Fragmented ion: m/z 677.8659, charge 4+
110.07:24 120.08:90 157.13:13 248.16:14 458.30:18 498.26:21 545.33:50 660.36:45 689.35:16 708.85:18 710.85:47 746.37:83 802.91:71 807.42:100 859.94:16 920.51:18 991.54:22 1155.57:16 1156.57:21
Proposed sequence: NPADYRPDIIHQALLAIFDSPLTK
Certainty: very likely
Mass error: +0.4 ppm
Backbone bonds with an ion: 11 of 23
Observed mass: 2707.434 Da
Stretches of unproven order: N1-I10, H11-Q12, P21-L22, T23-K24
Fragment annotation: imm H 110.07; imm F 120.08; y2 248.16; y4 458.30; y5 545.33; y6 660.36; b12++ 710.85; b13++ 746.37; b14++ 802.91; y7 807.42; y8 920.51; y9 991.54; b10 1155.57; b10 M+1 1156.57

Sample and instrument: Proteins were proteolysed with trypsin. Instrument = Q Exactive.